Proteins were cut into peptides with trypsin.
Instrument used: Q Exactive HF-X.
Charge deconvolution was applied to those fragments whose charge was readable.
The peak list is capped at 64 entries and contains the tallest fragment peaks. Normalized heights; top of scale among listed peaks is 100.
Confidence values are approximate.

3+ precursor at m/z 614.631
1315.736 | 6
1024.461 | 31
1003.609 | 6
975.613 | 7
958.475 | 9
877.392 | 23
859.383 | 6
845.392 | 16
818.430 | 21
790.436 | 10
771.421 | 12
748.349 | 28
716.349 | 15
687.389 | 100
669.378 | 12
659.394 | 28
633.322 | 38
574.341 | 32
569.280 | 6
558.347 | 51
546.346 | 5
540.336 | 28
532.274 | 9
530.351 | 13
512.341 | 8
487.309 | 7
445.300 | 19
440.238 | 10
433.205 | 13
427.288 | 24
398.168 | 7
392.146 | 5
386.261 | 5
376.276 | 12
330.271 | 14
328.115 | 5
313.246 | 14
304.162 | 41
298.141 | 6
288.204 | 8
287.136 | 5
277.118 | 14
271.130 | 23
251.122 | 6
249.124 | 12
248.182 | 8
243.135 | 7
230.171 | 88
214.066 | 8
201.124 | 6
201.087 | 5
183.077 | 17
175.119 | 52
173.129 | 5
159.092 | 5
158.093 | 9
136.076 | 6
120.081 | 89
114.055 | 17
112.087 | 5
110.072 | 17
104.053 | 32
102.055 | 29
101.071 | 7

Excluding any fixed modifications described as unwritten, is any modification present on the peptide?
Yes, it bears acetylation on the N-terminus and a TMT 6/10/11-plex tag on K3.

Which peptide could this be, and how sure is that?
[+42.0106]-ASK[+229.1629]EMFEDTVEER - firm

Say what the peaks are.
Imm-E at 102.055, Imm-M at 104.053, Imm-R-17 at 112.087, b1 at 114.055, Imm-F at 120.081, y1-17 at 158.093, int(TV-28) at 173.129, y1 at 175.119, b2-18 at 183.077, b2 at 201.087, int(TV) at 201.124, intact tag at 230.171, int(FE-28) at 249.124, int(FE) at 277.118, y2-17 at 287.136, y2 at 304.162, int(FED) at 392.146, int(SK[+229.1629]-18) at 427.288, y3 at 433.205, int(SK[+229.1629]) at 445.300, int(K[+229.1629]E) at 487.309, a3 at 530.351, y4 at 532.274, b3-18 at 540.336, b3 at 558.347, int(SK[+229.1629]E) at 574.341, y5 at 633.322, a4 at 659.394, b4-18 at 669.378, b4 at 687.389, y6 at 748.349, a5 at 790.436, b5 at 818.430, y7-18 at 859.383, y7 at 877.392, y8 at 1024.461

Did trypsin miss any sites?
1 (after K3).

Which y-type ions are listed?
y1, y2, y3, y4, y5, y6, y7 and y8.